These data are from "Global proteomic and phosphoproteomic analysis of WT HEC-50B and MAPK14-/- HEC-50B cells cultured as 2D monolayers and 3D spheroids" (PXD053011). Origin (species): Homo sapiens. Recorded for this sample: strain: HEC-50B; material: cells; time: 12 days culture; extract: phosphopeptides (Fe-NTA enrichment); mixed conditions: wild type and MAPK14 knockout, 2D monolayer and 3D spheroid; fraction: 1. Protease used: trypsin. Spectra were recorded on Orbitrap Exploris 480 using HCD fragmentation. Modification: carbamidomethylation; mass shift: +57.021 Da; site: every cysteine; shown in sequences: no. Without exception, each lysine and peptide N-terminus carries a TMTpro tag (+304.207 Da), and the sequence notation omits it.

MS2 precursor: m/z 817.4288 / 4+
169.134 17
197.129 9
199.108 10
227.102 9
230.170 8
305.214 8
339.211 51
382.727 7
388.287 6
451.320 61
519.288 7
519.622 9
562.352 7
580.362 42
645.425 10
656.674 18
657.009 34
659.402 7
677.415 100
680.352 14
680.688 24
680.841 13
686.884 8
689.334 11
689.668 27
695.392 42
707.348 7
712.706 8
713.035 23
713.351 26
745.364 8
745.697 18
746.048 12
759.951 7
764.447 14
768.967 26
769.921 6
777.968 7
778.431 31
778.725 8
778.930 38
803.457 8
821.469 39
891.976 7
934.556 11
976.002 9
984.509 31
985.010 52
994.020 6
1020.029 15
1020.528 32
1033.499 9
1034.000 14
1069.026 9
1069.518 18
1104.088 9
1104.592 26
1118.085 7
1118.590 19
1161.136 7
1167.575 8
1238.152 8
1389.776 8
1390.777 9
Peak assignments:
m/z 451.320: y1
m/z 580.362: y2
m/z 677.415: y3
m/z 339.211: y3^2
m/z 764.447: y4
m/z 382.727: y4^2
m/z 821.469: y5
m/z 934.556: y6
m/z 1389.776: b9
m/z 695.392: b9^2
m/z 1033.499: b15^2
m/z 689.334: b15^3
m/z 745.364: b17^3
m/z 562.352: y2-H2O
m/z 659.402: y3-H2O
m/z 803.457: y5-H2O
m/z 686.884: b9-NH3^2
m/z 778.431: b11-H3PO4^2
m/z 984.509: b15-H3PO4^2
m/z 1020.029: b16-H3PO4^2
m/z 1118.085: b18-H3PO4^2
m/z 169.134: int PV-CO
m/z 197.129: int PV
m/z 199.108: int PE-CO
m/z 227.102: int PE
m/z 305.214: cleaved tag
m/z 689.668: b15^3 iso1
m/z 745.697: b17^3 iso1
m/z 778.930: b11-H3PO4^2 iso1
m/z 985.010: b15-H3PO4^2 iso1
m/z 1020.528: b16-H3PO4^2 iso1
m/z 1034.000: b15^2 iso1
m/z 1118.590: b18-H3PO4^2 iso1
m/z 1390.777: b9 iso1
Proposed peptide: RLEQTSVRDPS[Phospho]PEADAPVLGSPEK
Assignment confidence: 99%
PTMs: phosphorylation on S11; Calculated mass: 3265.6841 Da; Mass error: +0.6 ppm; Cleavages seen: 9 of 23; Organism: Homo sapiens